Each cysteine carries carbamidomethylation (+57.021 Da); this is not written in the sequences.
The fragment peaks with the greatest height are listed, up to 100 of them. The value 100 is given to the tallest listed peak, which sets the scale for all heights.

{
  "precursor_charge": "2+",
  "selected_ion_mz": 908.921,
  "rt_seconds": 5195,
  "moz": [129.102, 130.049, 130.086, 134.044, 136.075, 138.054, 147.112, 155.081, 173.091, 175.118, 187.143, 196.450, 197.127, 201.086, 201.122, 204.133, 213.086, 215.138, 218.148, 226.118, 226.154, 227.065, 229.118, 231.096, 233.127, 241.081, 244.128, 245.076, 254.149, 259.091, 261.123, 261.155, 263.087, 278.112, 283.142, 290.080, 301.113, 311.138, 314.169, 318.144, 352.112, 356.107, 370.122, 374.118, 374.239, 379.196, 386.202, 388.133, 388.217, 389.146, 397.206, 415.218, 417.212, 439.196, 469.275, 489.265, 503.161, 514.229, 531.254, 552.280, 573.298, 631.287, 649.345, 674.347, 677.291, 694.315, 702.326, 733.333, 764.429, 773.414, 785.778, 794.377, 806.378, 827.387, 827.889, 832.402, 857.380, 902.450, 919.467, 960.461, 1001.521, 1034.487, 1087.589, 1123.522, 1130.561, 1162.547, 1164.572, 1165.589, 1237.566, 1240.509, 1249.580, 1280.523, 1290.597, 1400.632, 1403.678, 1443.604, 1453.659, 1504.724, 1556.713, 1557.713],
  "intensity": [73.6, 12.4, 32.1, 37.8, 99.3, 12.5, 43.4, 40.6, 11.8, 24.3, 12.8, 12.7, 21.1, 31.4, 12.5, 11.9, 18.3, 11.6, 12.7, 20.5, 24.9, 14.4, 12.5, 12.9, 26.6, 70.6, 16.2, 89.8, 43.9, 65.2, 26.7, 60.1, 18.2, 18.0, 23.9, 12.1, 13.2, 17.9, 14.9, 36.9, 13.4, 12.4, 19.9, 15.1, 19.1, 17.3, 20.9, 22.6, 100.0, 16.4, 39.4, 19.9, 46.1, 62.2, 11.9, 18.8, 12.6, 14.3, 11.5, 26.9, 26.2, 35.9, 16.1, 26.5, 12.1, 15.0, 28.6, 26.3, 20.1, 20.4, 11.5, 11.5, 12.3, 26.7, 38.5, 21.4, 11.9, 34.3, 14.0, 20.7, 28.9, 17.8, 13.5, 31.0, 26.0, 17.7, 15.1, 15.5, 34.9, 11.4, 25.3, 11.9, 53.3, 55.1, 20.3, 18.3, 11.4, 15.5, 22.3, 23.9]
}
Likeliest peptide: YPGVYNYQVEDDINK - 0.99
Modified residues: none
Theoretical neutral mass: 1815.8315 Da
Share of listed intensity explained: 33%
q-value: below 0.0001
From protein: NEDD8-activating enzyme E1 regulatory subunit (NAE1, A0A671TL69)
Protein positions: 441-455
Protein's organism: Sparus aurata
Observed mass: 1815.827 Da
Order taken from the database: E10-D11
Matched peaks: y_1 = 147.112; y_2 = 261.155; y_3 = 374.239; y_4 = 489.265; y_6 = 733.333; y_7 = 832.402; y_8 = 960.461; y_9 = 1123.522; y_10 = 1237.566; y_11 = 1400.632; y_14^2+ = 827.387; b_2 = 261.123; b_3 = 318.144; b_4 = 417.212; b_6 = 694.315; b_7 = 857.380; b_12 = 1443.604; y_1-H2O = 129.102; y_1-NH3 = 130.086; y_2-NH3 = 244.128; b_6-NH3 = 677.291; a_2 = 233.127; internal-PGV = 254.149; internal-PGVYN = 531.254; imm(Y) = 136.075; y_14^2+ isotope = 827.889
Likely co-fragmented peptide: EALTLCEVEVTGQPSGK (2+), giving b_2 = 201.086; y_2 = 204.133; b_3 = 314.169; y_4 = 388.217; b_4 = 415.218; y_6 = 573.298; y_7 = 674.347; y_8 = 773.414; y_9 = 902.450; y_10 = 1001.521; y_11 = 1130.561; y_12 = 1290.597; y_13 = 1403.678; y_14 = 1504.724

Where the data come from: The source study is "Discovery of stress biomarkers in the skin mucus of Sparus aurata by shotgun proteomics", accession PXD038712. Source organism: Sparus aurata. Conditions of this sample: material: skin mucus; treatment: hypoxia. The sample was digested using trypsin. Measured on Q Exactive.